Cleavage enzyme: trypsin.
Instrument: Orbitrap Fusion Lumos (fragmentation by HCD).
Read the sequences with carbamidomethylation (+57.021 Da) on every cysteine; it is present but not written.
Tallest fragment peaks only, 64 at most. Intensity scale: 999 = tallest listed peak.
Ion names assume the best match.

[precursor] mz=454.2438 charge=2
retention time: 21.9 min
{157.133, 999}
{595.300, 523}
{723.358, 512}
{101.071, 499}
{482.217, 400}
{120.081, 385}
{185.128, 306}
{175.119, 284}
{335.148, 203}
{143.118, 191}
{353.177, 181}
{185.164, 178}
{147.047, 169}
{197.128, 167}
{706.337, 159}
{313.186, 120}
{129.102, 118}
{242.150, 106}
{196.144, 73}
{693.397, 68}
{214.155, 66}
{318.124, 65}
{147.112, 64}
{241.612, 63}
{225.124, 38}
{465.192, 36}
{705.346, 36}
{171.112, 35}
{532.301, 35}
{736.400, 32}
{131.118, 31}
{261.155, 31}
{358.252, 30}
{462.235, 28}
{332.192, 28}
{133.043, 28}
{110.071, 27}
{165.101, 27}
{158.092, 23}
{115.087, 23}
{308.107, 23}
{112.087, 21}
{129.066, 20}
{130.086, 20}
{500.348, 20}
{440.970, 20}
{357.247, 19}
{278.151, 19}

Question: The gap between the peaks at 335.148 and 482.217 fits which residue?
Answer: The residue matching the gap of 147.069 is phenylalanine (F), residue mass 147.068.

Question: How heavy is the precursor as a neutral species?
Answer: Applying (m/z − 1.00728) × 2 yields 906.473 Da.

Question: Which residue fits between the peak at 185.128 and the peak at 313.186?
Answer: gap=128.058; residue=glutamine (Q); residue mass=128.059

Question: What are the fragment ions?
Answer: 101.071: Imm-Q | 112.087: Imm-R-NH3 | 120.081: Imm-F | 133.043: Imm-C(cam) | 157.133: a2+ | 158.092: y1-NH3+ | 175.119: y1+ | 185.128: b2+ | 214.155: int LQ-CO | 242.150: int LQ | 308.107: int FC | 313.186: b3+ | 318.124: y2-NH3+ | 335.148: y2+ | 465.192: y3-NH3+ | 482.217: y3+ | 595.300: y4+ | 706.337: y5-NH3+ | 723.358: y5+

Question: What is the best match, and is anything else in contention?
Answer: ALQIFCR
Confidence: very high

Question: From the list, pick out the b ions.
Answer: b2 and b3.

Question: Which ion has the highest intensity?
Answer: m/z 157.133 is a2+: the first 2 residues (AL), charge 1+, minus CO.

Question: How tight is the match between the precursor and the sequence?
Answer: The theoretical m/z is 454.2446, which gives an error of -1.7 ppm.

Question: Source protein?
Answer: Nuclear pore complex protein Nup160 (NUP160, Q12769), residues 475 to 481.